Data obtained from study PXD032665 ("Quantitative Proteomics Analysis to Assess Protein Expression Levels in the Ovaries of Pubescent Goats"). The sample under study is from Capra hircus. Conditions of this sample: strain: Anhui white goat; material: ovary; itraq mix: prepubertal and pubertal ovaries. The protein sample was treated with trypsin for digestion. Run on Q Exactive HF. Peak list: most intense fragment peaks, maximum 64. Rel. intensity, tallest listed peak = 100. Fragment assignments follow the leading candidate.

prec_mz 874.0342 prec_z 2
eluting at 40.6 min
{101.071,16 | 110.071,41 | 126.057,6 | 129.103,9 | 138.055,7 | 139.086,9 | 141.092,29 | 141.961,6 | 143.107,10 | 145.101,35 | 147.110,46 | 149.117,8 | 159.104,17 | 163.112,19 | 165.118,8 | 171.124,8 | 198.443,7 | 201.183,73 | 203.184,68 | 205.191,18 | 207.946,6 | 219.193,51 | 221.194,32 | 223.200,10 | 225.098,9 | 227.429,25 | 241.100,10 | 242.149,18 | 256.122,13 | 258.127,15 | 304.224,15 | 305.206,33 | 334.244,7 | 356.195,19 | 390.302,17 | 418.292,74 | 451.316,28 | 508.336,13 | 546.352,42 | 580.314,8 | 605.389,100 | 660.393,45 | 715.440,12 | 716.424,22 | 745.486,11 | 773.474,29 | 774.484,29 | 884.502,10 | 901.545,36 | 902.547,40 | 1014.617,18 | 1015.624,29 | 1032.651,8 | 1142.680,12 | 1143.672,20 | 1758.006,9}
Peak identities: Imm-Q at 101.071, a(1) at 390.302, b(1) at 418.292, y(1) at 451.316, y(2) at 508.336, b(2) at 546.352, y(3) at 605.389, b(3) at 660.393, y(4)-H2O at 715.440, y(4)-NH3 at 716.424, a(4) at 745.486, b(4) at 773.474, b(5)-NH3 at 884.502, b(6) at 1014.617, b(7) at 1142.680
Top candidate: [iTRAQ8plex]-LQNLQLQPGK[iTRAQ8plex]
ID confidence: secure
Runners-up: none
Molecular formula: C64[13C]14H135N21[15N]2O21 | Calculated mass: 1746.0613 Da | Matched intensity: 34% | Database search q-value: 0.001 | Organism: Capra hircus | Neutral mass: 1746.054 Da | Order not shown by the fragments: Q5-L6